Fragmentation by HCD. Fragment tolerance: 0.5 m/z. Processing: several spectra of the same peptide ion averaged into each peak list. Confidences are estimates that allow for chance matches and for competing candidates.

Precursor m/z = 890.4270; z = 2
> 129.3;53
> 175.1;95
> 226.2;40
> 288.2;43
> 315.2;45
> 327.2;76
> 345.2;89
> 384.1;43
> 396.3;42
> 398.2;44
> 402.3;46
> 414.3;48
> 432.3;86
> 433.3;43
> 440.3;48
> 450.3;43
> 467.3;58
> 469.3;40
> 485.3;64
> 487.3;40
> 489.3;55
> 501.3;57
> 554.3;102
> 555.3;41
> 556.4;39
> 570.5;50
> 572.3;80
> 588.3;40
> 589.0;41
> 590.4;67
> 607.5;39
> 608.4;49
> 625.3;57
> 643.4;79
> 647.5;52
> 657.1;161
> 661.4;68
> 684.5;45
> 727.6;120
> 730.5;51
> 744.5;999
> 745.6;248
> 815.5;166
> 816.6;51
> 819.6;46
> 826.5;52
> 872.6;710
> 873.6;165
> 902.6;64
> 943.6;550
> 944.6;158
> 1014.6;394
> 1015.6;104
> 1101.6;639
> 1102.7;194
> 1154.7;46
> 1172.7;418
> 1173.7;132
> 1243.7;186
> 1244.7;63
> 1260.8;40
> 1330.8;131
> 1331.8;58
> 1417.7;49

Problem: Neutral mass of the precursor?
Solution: 1778.839 Da, the result of (m/z minus 1.00728) times 2.

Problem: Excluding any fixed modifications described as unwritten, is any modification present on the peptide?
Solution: No reportable modification.

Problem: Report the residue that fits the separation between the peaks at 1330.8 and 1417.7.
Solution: Between the peaks lies a gap of 86.9, matching serine (S), for which the residue mass is 87.0.

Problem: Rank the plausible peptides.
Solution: SSSTSSAASAAGAPGTSNIR (99%)

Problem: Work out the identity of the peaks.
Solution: 288.2 y2 +IR | 402.3 y3 +N | 489.3 y4 +S | 647.5 y6 +GT | 744.5 y7 +P | 815.5 y8 +A | 872.6 y9 +G | 943.6 y10 +A | 1014.6 y11 +A | 1101.6 y12 +S | 1172.7 y13 +A | 1243.7 y14 +A | 1330.8 y15 +S | 1417.7 y16 +S | 450.3 b5 | 608.4 b7 +SA | 727.6 y7-NH3 | 1154.7 y13-H2O | 657.1 y15-H2O 2+ | 345.2 b4-H2O | 432.3 b5-H2O | 661.4 b8-H2O | 819.6 b10-H2O | 175.1 b2 or y1 | 745.6 y7 M+1 | 816.6 y8 M+1 | 873.6 y9 M+1 | 944.6 y10 M+1 | 1015.6 y11 M+1 | 1102.7 y12 M+1 | 1173.7 y13 M+1 | 1244.7 y14 M+1 | 1331.8 y15 M+1

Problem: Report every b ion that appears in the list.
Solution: b5 and b7.